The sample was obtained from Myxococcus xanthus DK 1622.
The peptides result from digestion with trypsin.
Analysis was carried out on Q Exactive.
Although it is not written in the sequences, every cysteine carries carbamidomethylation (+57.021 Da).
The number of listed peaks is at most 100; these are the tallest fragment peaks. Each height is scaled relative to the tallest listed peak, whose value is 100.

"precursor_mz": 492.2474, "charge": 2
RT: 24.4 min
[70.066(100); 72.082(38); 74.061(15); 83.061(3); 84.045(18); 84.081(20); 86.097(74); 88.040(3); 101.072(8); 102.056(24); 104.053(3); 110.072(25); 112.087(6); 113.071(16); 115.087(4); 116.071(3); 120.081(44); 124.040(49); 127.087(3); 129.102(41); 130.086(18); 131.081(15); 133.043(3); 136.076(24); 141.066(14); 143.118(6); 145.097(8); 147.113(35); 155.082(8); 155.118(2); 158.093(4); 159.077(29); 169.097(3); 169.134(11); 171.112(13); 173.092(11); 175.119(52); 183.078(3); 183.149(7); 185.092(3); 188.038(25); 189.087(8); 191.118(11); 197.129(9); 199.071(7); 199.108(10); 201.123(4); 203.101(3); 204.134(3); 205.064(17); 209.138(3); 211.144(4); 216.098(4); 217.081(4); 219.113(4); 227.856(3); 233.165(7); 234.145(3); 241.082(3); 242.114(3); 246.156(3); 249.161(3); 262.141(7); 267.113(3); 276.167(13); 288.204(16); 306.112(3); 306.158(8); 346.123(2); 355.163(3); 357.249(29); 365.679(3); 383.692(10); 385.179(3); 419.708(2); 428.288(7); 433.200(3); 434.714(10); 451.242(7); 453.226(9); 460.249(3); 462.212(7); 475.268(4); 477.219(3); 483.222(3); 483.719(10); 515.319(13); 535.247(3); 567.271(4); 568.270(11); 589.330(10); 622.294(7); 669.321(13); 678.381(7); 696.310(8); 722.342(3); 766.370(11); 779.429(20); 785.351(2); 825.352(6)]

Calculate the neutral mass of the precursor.
Multiplying (m/z − 1.00728) by 2 gives a neutral mass of 982.480 Da.

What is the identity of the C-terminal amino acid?
Lysine [K].

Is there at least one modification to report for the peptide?
Yes. What should be reported: oxidation on M2.

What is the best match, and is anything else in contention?
GM(ox)TYSAPIK
Confidence in the match: 0.99
Competing matches: n/a

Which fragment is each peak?
147.113 [y_1], 357.249 [y_3], 428.288 [y_4], 515.319 [y_5], 678.381 [y_6], 779.429 [y_7], 205.064 [b_2], 306.112 [b_3], 129.102 [y_1-H2O], 130.086 [y_1-NH3], 249.161 [y_5-H2O(2+)], 141.066 [b_2-CH4SO], 242.114 [b_3-CH4SO], 460.249 [parent-CH4SO(2+)], 70.066 [P immonium], 74.061 [T immonium], 84.081 [K-NH3 immonium], 86.097 [L/I immonium], 104.053 [M immonium], 136.076 [Y immonium]